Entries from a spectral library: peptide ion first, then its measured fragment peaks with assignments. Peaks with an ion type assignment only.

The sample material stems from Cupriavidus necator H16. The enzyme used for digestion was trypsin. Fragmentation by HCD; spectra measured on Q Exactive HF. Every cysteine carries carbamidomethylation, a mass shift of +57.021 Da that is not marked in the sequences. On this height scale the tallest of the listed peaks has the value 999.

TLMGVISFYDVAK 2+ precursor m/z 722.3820
104.053 / 124 <imm M>
120.081 / 114 <imm F>
129.102 / 59 <y1-H2O>
136.076 / 99 <imm Y>
147.113 / 66 <y1>
187.144 / 999 <a2>
189.069 / 126 <internal-MG>
197.128 / 32 <b2-H2O>
201.123 / 52 <y2-NH3>
215.139 / 614 <b2>
218.150 / 74 <y2>
288.138 / 174 <internal-MGV>
317.218 / 88 <y3>
385.191 / 50 <b4-H2O>
403.201 / 105 <b4>
426.166 / 35 <internal-FYD>
432.245 / 88 <y4>
474.275 / 78 <a5>
484.259 / 61 <b5-H2O>
502.269 / 52 <b5>
513.198 / 72 <internal-SFYD>
595.309 / 84 <y5>
742.378 / 103 <y6>
829.409 / 380 <y7>
942.494 / 435 <y8>
1041.562 / 66 <y9>
1098.584 / 309 <y10>
1229.625 / 268 <y11>
Posterior probability: 99%

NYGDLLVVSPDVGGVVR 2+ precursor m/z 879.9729
136.076 / 99 <imm Y>
175.119 / 64 <y1>
250.119 / 203 <a2>
278.114 / 177 <b2>
286.140 / 57 <internal-GDL>
336.119 / 86 <internal-YGD>
433.134 / 79 <b4-NH3>
450.162 / 240 <b4>
535.252 / 73 <a5>
546.218 / 122 <b5-NH3>
563.246 / 140 <b5>
586.367 / 252 <y6>
648.335 / 69 <a6>
659.303 / 154 <b6-NH3>
676.330 / 124 <b6>
758.371 / 115 <b7-NH3>
775.398 / 83 <b7>
798.447 / 379 <y8>
885.479 / 776 <y9>
984.547 / 999 <y10>
1083.616 / 766 <y11>
1196.700 / 376 <y12>
1309.784 / 93 <y13>
1312.646 / 57 <b13-NH3>
1481.836 / 90 <y15>
Posterior probability: 99%

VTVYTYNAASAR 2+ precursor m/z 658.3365
136.076 / 446 <imm Y>
173.129 / 500 <a2>
175.119 / 121 <y1>
183.113 / 443 <b2-H2O>
201.124 / 555 <b2>
235.144 / 204 <internal-VY-CO>
237.123 / 57 <internal-YT-CO>
263.139 / 94 <internal-VY>
265.118 / 90 <internal-YT>
278.113 / 47 <internal-YN>
282.181 / 610 <b3-H2O>
300.192 / 52 <b3>
333.188 / 99 <y3>
346.176 / 54 <internal-TVY-H2O>
364.187 / 74 <internal-TVY>
404.225 / 138 <y4>
475.262 / 133 <y5>
499.738 / 59 <y9-H2O++>
549.275 / 64 <y10-H2O++>
589.306 / 325 <y6>
752.369 / 564 <y7>
853.417 / 891 <y8>
998.471 / 82 <y9-H2O>
1016.480 / 999 <y9>
1115.550 / 452 <y10>
1216.598 / 87 <y11>
Posterior probability: 99%